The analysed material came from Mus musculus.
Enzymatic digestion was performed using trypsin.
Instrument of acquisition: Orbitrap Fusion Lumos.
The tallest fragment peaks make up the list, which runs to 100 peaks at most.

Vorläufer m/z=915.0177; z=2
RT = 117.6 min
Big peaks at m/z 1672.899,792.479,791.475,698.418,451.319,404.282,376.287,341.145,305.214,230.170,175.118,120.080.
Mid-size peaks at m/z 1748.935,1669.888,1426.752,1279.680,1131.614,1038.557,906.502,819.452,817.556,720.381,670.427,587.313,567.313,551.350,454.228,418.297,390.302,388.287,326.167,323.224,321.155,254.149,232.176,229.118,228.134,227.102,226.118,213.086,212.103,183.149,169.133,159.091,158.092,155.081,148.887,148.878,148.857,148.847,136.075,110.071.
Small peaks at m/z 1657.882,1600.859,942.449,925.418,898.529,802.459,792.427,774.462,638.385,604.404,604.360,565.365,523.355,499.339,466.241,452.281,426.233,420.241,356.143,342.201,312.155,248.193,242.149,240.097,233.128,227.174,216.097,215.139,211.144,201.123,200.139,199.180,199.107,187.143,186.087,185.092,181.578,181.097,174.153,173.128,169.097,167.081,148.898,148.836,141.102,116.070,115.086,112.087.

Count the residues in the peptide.
Number of residues: 12.

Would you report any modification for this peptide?
Reportable modification: yes; a TMTpro tag on the N-terminus.

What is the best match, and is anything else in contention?
(tmtpro)-VFFPQDLLVQYR
Match probability: 99%

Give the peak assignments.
{"y1": 175.118, "y3": 466.241, "y6": 791.475, "y7": 906.502, "y9": 1131.614, "b1": 404.282, "b2": 551.350, "b3": 698.418, "b6": 1038.557, "y1-NH3": 158.092, "y2-NH3": 321.155, "a1": 376.287, "a2": 523.355, "a3": 670.427, "PQD internal": 341.145, "DLL internal": 342.201, "PQDL internal": 454.228, "PQDLL internal": 567.313, "imm. R-NH3": 112.087, "imm. F": 120.080, "imm. Y": 136.075, "intact tag": 305.214}

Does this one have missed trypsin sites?
The peptide contains none.

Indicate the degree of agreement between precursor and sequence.
Taking 915.0177 as the calculated m/z, the error equals 0.0 ppm.

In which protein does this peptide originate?
Transcription elongation factor, mitochondrial (Tefm, Q5SSK3), residues 317 to 328.